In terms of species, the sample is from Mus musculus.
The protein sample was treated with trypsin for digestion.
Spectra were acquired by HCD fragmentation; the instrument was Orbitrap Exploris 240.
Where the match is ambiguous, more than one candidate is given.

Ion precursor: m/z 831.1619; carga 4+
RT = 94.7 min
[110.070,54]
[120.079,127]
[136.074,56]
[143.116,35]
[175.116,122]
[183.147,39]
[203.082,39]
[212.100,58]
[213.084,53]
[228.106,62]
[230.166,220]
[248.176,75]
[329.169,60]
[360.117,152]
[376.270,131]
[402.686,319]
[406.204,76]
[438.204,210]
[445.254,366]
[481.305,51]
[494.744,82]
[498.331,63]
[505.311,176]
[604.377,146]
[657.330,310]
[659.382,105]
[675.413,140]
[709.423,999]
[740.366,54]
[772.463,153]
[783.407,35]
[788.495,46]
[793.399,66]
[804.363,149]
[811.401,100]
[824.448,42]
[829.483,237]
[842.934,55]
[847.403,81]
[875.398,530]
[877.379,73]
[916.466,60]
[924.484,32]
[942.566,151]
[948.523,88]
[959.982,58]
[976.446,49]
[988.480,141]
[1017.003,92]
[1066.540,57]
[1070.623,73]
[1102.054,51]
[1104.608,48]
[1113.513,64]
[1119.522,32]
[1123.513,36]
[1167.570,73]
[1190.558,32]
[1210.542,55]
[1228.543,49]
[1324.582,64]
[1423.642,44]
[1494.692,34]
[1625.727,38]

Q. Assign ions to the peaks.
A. y1 = 175.116, y4 = 498.331, y6 = 709.423, y7 = 824.448, y9 = 1113.513, y10 = 1228.543, y11++ = 793.399, y12++ = 842.934, y13++ = 916.466, y14++ = 959.982, y15++ = 1017.003, y16++ = 1066.540, y17++ = 1102.054, y18++ = 1167.570, b2 = 445.254, b4 = 657.330, b5 = 804.363, b6 = 875.398, b7 = 988.480, b8 = 1119.522, b9 = 1190.558, y4-NH3 = 481.305, y10-H2O = 1210.542, y24-NH3++ = 1494.692, b5-CH4SO = 740.366, b6-CH4SO = 811.401, b7-CH4SO = 924.484, a6 = 847.403, MA internal = 203.082, PN internal = 212.100, PD internal = 213.084, PDM[+15.9949] internal = 360.117, immonium F = 120.079, intact tag = 230.166

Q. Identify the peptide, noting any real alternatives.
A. [+229.1629]-SQPDM[+15.9949]AIMAVNSFVK[+229.1629]DC[+57.0215]EDPNPLIR, probability 0.99

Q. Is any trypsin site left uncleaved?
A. 1, located after K15.

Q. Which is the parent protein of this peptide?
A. AP-2 complex subunit beta (Ap2b1, Q9DBG3), residues 79 to 103.

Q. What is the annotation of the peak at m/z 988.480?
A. At m/z 988.480: b7, corresponding to the first 7 residues (SQPDMAI), charge 1+.